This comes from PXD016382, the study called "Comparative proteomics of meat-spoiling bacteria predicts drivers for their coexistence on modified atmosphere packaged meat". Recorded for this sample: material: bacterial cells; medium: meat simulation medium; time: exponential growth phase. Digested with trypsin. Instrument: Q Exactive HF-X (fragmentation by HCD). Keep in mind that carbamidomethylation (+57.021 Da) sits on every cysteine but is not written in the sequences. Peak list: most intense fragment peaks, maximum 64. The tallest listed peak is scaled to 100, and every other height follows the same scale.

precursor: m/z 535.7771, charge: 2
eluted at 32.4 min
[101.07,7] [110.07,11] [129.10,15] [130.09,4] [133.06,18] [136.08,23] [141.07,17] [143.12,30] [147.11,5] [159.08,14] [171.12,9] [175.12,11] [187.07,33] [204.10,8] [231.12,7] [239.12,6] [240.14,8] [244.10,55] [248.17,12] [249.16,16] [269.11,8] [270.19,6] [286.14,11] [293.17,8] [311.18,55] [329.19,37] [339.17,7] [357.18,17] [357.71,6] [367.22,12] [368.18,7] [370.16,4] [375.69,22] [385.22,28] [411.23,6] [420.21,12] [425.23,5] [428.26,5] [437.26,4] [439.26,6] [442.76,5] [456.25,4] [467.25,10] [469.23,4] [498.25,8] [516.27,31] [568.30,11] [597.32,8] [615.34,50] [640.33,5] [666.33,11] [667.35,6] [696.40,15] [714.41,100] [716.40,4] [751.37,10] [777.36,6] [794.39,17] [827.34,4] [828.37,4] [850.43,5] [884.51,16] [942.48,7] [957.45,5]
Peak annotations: y1 = 175.12, y3 = 437.26, y5 = 666.33, y6 = 794.39, y7 = 957.45, y6-NH3 = 777.36, a2 = 249.16, immonium Q = 101.07, immonium Y = 136.08
Sequences that fit: {"LYQNDVYR": 0.90}
Molecular formula: C48H71N13O15; Theoretical neutral mass: 1069.5193 Da; Error: +19.0 ppm; Matched intensity: 11%; Bonds covered: 5 of 7; Protein match: Insulinase family protein (BTBSAS_30147, A0A1D2LKA1); Protein's organism: Brochothrix thermosphacta; Order taken from the database: N4-D5, V6-Y7
Likely co-fragmented peptide: ADGIVVMHTK (2+, m/z 535.79): y1 = 147.11, b2 = 187.07, b3 = 244.10, y2 = 248.17, b4 = 357.18, y3 = 385.22, b5 = 456.25, y4 = 516.27, y5 = 615.34, y6 = 714.41, y8 = 884.51